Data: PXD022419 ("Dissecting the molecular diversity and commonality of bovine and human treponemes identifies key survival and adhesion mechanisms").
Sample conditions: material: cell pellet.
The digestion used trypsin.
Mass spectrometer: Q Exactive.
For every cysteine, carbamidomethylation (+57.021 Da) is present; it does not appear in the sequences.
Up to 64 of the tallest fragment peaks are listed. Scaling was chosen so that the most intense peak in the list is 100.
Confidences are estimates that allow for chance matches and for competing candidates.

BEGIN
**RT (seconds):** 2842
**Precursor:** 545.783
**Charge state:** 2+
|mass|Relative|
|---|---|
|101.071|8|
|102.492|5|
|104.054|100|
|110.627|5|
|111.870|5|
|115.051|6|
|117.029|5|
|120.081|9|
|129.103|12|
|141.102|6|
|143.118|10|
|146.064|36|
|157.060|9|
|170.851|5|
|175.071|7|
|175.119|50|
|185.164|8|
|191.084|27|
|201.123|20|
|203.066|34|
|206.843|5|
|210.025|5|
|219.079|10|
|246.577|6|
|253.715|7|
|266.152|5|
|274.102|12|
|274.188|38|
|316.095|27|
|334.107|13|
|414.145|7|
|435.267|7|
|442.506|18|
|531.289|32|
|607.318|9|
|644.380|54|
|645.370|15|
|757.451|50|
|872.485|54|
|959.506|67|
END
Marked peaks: [(101.071, "immonium Q"), (104.054, "immonium M"), (175.071, "internal-SD-CO"), (175.119, "y1"), (191.084, "a2"), (203.066, "internal-SD"), (219.079, "b2"), (266.152, "y4 2+"), (274.188, "y2"), (316.095, "b3-H2O"), (334.107, "b3"), (531.289, "y4"), (644.380, "y5"), (757.451, "y6"), (872.485, "y7"), (959.506, "y8")]
Hits:
  MSDILQEVR	99%
Modified residues: none
Calculated monoisotopic mass: 1089.5488 Da
Explained intensity: 71%
Cleavages seen: 7 of 8
Precursor neutral mass: 1089.551 Da